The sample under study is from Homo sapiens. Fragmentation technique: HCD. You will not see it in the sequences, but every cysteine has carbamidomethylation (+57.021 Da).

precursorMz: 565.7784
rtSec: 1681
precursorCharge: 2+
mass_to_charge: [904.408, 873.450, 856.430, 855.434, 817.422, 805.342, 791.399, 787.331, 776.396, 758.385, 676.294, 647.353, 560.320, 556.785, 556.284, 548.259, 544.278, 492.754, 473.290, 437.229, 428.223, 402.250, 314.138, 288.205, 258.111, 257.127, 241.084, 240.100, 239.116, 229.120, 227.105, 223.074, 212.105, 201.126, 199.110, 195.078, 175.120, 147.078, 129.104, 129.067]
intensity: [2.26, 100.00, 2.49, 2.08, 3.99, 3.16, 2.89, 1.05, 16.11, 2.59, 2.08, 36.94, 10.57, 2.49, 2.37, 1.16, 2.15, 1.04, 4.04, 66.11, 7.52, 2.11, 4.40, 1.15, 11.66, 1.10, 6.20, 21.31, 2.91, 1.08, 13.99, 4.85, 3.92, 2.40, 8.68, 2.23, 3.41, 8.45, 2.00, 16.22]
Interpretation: QQ[Deamidated]PESSANIR
Est. probability: 0.60
Also possible: Q[Deamidated]QPESSANIR (confidence 0.40)
Source protein: Fc receptor-like protein 2 (FCRL2, Q96LA5)
Location: 481-490
Ion assignments (best match):
175.120	y1
199.110	internal-Q[Deamidated]P-CO
227.105	internal-Q[Deamidated]P
240.100	b2-H2O
241.084	b2-NH3
258.111	b2
288.205	y2
314.138	internal-PES
402.250	y3
428.223	y8-H2O²⁺
437.229	y8²⁺
473.290	y4
560.320	y5
647.353	y6
758.385	y7-H2O
776.396	y7
855.434	y8-H2O
856.430	y8-NH3
873.450	y8